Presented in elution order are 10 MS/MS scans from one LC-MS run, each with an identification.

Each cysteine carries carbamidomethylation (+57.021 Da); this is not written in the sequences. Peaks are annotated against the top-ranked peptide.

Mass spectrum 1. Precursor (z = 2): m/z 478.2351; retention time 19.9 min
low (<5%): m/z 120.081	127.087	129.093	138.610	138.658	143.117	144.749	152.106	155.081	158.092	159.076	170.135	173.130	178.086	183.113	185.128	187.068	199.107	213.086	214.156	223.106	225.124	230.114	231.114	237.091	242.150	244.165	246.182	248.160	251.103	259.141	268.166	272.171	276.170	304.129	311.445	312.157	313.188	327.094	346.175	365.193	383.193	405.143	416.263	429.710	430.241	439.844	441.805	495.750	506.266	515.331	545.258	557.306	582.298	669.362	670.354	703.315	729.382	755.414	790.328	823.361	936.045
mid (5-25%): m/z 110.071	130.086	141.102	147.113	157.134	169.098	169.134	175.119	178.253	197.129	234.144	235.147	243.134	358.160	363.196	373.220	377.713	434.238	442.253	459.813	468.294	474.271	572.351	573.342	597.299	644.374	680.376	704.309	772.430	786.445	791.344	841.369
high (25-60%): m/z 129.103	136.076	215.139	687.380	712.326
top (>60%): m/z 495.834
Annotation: {"175.119": "y(1)", "276.170": "y(2)", "363.196": "y(3)", "434.238": "y(4)", "597.299": "y(5)", "712.326": "y(6)", "841.369": "y(7)", "243.134": "b(2)", "358.160": "b(3)", "158.092": "y(1)-NH3", "259.141": "y(2)-NH3", "346.175": "y(3)-NH3", "823.361": "y(7)-H2O", "225.124": "b(2)-H2O", "215.139": "a(2)", "136.076": "immonium Y"}
Proposed peptides:
- LEDYASTR as its M+1 isotope - 0.90
Modifications: none; Calculated monoisotopic mass: 953.4454 Da; Intensity explained: 29%; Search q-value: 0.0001; Observed mass: 954.456 Da (M+1 peak)

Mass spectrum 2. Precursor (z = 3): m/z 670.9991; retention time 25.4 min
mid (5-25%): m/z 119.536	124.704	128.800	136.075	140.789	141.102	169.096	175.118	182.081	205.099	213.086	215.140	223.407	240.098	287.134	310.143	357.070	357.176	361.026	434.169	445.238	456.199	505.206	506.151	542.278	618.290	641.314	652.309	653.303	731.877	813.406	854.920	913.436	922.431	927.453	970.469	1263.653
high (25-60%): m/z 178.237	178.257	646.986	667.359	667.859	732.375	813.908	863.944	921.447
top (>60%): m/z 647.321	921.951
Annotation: {"175.118": "y(1)", "927.453": "y(8)", "542.278": "y(9)++", "667.359": "y(11)++", "731.877": "y(12)++", "813.406": "y(13)++", "863.944": "y(14)++", "921.447": "y(15)++", "646.986": "y(16)+++", "169.096": "b(2)", "287.134": "y(2)-NH3", "854.920": "y(14)-H2O++", "141.102": "a(2)", "136.075": "immonium Y", "647.321": "y(16)+++ isotope", "667.859": "y(11)++ isotope", "732.375": "y(12)++ isotope", "813.908": "y(13)++ isotope", "921.951": "y(15)++ isotope"}
Proposed peptides:
- APDTYEHIRPQQVGNER as its M+1 isotope - 0.99
Modifications: none; Calculated monoisotopic mass: 2008.9715 Da; Intensity explained: 61%; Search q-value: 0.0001; Observed mass: 2009.975 Da (M+1 peak)

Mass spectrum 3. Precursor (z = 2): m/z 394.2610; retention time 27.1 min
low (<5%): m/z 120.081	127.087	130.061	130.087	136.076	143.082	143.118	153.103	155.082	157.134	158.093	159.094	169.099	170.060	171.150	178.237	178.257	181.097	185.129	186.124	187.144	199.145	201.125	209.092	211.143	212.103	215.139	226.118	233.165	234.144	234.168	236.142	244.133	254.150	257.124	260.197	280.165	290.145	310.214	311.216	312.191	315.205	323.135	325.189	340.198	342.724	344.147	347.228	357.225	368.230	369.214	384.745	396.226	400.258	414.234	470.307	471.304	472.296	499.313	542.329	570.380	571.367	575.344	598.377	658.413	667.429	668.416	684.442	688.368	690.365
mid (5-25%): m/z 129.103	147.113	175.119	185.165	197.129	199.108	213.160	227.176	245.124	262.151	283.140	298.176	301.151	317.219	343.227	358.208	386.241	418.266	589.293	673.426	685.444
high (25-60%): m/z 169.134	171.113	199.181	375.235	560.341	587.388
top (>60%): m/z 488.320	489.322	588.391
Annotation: {"147.113": "y(1)", "260.197": "y(2)", "317.219": "y(3)", "418.266": "y(4)", "560.341": "y(6)", "673.426": "y(7)", "227.176": "b(2)", "129.103": "y(1)-H2O", "130.087": "y(1)-NH3", "400.258": "y(4)-H2O", "201.125": "y(4)-NH3++", "542.329": "y(6)-H2O", "199.181": "a(2)"}
Proposed peptides:
- LIAATGLK as its M+1 isotope - 0.99
Modifications: none; Calculated monoisotopic mass: 785.5011 Da; Intensity explained: 19%; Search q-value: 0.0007; Observed mass: 786.507 Da (M+1 peak)

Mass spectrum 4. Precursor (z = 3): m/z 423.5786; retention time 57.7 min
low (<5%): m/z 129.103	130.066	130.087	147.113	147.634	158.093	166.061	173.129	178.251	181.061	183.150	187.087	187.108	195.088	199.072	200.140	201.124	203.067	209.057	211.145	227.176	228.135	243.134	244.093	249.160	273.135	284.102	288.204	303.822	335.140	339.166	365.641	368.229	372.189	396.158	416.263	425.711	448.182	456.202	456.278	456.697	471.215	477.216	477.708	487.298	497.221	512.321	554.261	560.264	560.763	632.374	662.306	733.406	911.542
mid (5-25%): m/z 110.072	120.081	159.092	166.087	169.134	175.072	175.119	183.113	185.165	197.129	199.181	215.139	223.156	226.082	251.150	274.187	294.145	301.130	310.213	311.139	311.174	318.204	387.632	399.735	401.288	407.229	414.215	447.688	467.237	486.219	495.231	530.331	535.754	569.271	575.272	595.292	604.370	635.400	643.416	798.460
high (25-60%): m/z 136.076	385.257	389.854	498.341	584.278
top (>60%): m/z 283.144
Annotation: {"175.119": "y(1)", "288.204": "y(2)", "385.257": "y(3)", "498.341": "y(4)", "635.400": "y(5)", "318.204": "y(5)++", "798.460": "y(6)", "399.735": "y(6)++", "911.542": "y(7)", "456.278": "y(7)++", "244.093": "b(2)", "158.093": "y(1)-NH3", "368.229": "y(3)-NH3", "226.082": "b(2)-H2O", "339.166": "b(3)-H2O", "414.215": "int. IYH", "110.072": "immonium H", "136.076": "immonium Y"}
Proposed peptides:
- ENIIYHLPIR as its M+1 isotope - 0.99
Modifications: none; Calculated monoisotopic mass: 1266.7085 Da; Intensity explained: 28%; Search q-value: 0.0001; Protein: Purine hydroxylase alpha subunit apoprotein (Moth_1226, Q2RJ49); Observed mass: 1267.714 Da (M+1 peak)

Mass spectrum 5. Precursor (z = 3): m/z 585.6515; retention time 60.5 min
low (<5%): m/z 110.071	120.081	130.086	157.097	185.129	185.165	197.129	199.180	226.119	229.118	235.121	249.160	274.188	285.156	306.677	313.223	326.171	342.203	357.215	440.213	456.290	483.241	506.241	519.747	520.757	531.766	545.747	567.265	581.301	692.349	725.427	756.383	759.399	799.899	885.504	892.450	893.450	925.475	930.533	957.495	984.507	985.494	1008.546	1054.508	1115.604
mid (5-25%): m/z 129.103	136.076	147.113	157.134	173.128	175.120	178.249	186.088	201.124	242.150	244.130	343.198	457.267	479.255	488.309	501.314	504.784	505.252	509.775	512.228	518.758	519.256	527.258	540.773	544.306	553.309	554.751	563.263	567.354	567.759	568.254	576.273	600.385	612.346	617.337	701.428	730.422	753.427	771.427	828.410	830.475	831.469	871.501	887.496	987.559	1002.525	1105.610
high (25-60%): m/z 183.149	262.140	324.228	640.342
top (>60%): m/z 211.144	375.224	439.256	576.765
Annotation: {"175.120": "y(1)", "274.188": "y(2)", "501.314": "y(4)", "600.385": "y(5)", "701.428": "y(6)", "830.475": "y(7)", "887.496": "y(8)", "1002.525": "y(9)", "1115.604": "y(10)", "527.258": "b(5)", "640.342": "b(6)", "753.427": "b(7)", "925.475": "b(9)", "984.507": "y(9)-H2O", "985.494": "y(9)-NH3", "518.758": "b(10)-H2O++", "612.346": "a(6)", "725.427": "a(7)", "519.256": "b(10)-H2O++ isotope"}
Proposed peptides:
- ARPDSILDGETVNLVR - 0.90
Modifications: none; Calculated monoisotopic mass: 1753.9323 Da; Intensity explained: 15%; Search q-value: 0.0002; Observed mass: 1753.933 Da

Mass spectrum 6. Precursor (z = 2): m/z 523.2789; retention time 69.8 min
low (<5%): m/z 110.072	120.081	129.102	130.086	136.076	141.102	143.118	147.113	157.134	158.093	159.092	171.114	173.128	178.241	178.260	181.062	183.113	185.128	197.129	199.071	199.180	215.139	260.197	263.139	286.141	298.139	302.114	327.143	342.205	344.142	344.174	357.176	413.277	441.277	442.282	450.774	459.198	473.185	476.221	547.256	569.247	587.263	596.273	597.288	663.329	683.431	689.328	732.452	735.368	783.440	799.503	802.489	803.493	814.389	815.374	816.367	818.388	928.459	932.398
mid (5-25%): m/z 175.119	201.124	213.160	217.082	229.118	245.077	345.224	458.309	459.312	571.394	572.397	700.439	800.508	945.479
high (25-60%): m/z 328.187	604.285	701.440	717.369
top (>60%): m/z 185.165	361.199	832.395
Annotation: {"175.119": "y(1)", "361.199": "y(2)", "476.221": "y(3)", "604.285": "y(5)", "717.369": "y(6)", "832.395": "y(7)", "945.479": "y(8)", "213.160": "b(2)", "328.187": "b(3)", "158.093": "y(1)-NH3", "344.174": "y(2)-NH3", "459.198": "y(3)-NH3", "587.263": "y(5)-NH3", "814.389": "y(7)-H2O", "815.374": "y(7)-NH3", "928.459": "y(8)-NH3", "185.165": "a(2)", "143.118": "int. LG-CO", "171.114": "int. LG", "201.124": "int. ID-CO", "229.118": "int. ID", "286.141": "int. DLG", "302.114": "int. DW", "342.205": "int. IDL", "357.176": "int. DLGA", "159.092": "immonium W"}
Proposed peptides:
- VIDLGADWR as its M+1 isotope - 0.99
Modifications: none; Calculated monoisotopic mass: 1043.5400 Da; Intensity explained: 65%; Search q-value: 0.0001; Observed mass: 1044.543 Da (M+1 peak)

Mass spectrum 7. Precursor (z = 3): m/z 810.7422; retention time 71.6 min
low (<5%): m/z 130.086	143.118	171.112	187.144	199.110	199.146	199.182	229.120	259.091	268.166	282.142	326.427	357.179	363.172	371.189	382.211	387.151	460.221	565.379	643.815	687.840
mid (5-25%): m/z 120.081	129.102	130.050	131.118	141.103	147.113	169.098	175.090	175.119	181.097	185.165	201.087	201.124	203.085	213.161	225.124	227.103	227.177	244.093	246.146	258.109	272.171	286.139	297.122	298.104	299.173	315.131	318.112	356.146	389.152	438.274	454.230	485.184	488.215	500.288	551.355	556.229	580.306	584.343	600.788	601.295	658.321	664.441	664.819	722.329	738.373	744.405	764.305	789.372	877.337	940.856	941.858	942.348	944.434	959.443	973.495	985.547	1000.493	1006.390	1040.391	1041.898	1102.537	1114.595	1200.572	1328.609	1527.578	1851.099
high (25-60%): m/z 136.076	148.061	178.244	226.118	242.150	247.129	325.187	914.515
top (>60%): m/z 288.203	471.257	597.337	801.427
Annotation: {"175.119": "y(1)", "288.203": "y(2)", "500.288": "y(4)", "597.337": "y(5)", "299.173": "y(5)++", "744.405": "y(6)", "801.427": "y(7)", "914.515": "y(8)", "985.547": "y(9)", "1114.595": "y(10)", "242.150": "b(2)", "371.189": "b(3)", "1000.493": "b(9)", "1200.572": "b(11)", "600.788": "b(11)++", "722.329": "b(13)++", "580.306": "y(5)-NH3", "225.124": "b(2)-NH3", "297.122": "int. EAN-H2O", "315.131": "int. EAN", "387.151": "int. QEE", "120.081": "immonium F"}
Proposed peptides:
- LQEEGKDTVEANEALGFPPDLR as its M+2 isotope - 0.99
Modifications: none; Calculated monoisotopic mass: 2427.1918 Da; Intensity explained: 35%; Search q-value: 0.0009; Observed mass: 2429.205 Da (M+2 peak)

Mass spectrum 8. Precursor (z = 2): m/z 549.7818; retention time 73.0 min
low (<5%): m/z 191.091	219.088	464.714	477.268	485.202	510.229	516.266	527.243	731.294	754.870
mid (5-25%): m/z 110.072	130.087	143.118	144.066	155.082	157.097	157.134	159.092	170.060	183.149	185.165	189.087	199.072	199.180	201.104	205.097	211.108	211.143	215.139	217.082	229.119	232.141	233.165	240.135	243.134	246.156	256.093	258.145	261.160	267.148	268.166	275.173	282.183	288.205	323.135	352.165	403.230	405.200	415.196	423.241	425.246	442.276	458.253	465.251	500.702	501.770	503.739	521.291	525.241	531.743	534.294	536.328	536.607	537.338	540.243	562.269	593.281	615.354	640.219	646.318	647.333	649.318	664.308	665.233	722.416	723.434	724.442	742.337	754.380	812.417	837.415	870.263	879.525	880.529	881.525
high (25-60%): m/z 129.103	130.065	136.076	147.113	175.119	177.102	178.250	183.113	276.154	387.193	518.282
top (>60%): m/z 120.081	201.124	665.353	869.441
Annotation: {"147.113": "y(1)", "276.154": "y(2)", "405.200": "y(3)", "518.282": "y(4)", "665.353": "y(5)", "812.417": "y(6)", "869.441": "y(7)", "229.119": "b(2)", "129.103": "y(1)-H2O", "130.087": "y(1)-NH3", "387.193": "y(3)-H2O", "647.333": "y(5)-H2O", "211.108": "b(2)-H2O", "415.196": "b(4)-H2O", "562.269": "b(5)-H2O", "201.124": "a(2)", "258.145": "a(3)", "157.097": "int. VG", "177.102": "int. GF-CO", "205.097": "int. GF", "215.139": "int. LE-CO", "233.165": "int. FL-CO", "243.134": "int. LE", "261.160": "int. FL", "352.165": "int. GFF", "465.251": "int. GFFL", "120.081": "immonium F"}
Proposed peptides:
- EVGFFLEEK as its M+1 isotope - 0.99
Modifications: none; Calculated monoisotopic mass: 1096.5441 Da; Intensity explained: 50%; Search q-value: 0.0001; Observed mass: 1097.549 Da (M+1 peak)

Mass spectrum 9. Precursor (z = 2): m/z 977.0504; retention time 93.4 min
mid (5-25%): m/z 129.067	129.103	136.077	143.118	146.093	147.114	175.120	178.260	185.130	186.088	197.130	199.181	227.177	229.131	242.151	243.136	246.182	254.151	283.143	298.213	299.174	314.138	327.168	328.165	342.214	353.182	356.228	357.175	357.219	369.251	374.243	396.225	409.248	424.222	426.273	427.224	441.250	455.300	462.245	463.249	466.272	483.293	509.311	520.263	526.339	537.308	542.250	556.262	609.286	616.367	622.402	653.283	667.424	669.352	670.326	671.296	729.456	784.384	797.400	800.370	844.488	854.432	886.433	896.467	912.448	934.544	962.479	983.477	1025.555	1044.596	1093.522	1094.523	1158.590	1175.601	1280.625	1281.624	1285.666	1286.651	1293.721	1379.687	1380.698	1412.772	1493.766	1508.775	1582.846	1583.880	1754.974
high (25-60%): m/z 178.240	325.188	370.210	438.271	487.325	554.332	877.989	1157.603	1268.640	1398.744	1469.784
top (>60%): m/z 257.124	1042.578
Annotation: {"147.114": "y(1)", "246.182": "y(2)", "374.243": "y(3)", "487.325": "y(4)", "616.367": "y(5)", "729.456": "y(6)", "844.488": "y(7)", "1042.578": "y(9)", "1157.603": "y(10)", "1285.666": "y(11)", "1398.744": "y(12)", "1469.784": "y(13)", "1582.846": "y(14)", "129.067": "b(2)", "257.124": "b(3)", "370.210": "b(4)", "483.293": "b(5)", "554.332": "b(6)", "667.424": "b(7)", "129.103": "y(1)-H2O", "356.228": "y(3)-H2O", "357.219": "y(3)-NH3", "1025.555": "y(9)-NH3", "1268.640": "y(11)-NH3", "353.182": "b(4)-NH3", "466.272": "b(5)-NH3", "537.308": "b(6)-NH3", "229.131": "a(3)", "342.214": "a(4)", "455.300": "a(5)", "526.339": "a(6)", "185.130": "int. LA", "186.088": "int. GQ", "199.181": "int. LL-CO", "227.177": "int. LL", "242.151": "int. QL", "243.136": "int. LE", "298.213": "int. LLA", "299.174": "int. GQL", "357.175": "int. LQD", "426.273": "int. QLLA", "556.262": "int. PTDLE"}
Proposed peptides:
- AGQLLALQDPTDLELQVK as its M+1 isotope - 0.90
Modifications: none; Calculated monoisotopic mass: 1951.0626 Da; Intensity explained: 56%; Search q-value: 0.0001; Observed mass: 1952.086 Da (M+1 peak)

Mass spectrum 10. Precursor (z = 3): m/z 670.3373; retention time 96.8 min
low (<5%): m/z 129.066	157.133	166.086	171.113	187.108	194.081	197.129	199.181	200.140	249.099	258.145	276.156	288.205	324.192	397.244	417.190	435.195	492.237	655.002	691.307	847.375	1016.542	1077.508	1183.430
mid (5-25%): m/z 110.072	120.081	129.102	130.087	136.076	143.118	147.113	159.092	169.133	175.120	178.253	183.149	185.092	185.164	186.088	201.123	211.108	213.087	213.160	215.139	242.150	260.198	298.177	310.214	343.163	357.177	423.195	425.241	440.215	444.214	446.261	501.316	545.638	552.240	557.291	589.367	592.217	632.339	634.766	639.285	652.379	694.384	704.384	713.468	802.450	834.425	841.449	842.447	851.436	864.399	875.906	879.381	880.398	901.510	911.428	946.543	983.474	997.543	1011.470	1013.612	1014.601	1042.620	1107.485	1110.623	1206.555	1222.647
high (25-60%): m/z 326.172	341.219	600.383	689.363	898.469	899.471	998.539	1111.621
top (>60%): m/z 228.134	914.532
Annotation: {"147.113": "y(1)", "276.156": "y(2)", "446.261": "y(4)", "632.339": "y(5)", "689.363": "y(6)", "802.450": "y(7)", "901.510": "y(8)", "1016.542": "y(9)", "423.195": "b(4)", "552.240": "b(5)", "879.381": "b(8)", "1107.485": "b(10)", "1206.555": "b(11)", "129.102": "y(1)-H2O", "130.087": "y(1)-NH3", "998.539": "y(9)-H2O", "1111.621": "y(10)-H2O", "211.108": "b(2)-H2O", "201.123": "a(2)", "258.145": "a(3)", "110.072": "immonium H", "159.092": "immonium W"}
Proposed peptides:
- DLGHEPTELDVIGWGIEK as its M+1 isotope - 0.99
Modifications: none; Calculated monoisotopic mass: 2006.9949 Da; Intensity explained: 25%; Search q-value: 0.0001; Observed mass: 2007.990 Da (M+1 peak)

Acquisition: Derived from Moorella thermoacetica ATCC 39073. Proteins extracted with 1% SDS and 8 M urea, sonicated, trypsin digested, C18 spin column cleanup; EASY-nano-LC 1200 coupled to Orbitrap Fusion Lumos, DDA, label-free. The sample: strain: ATCC 39073. Proteolytic enzyme: trypsin. Acquisition: HCD on Orbitrap Fusion Lumos.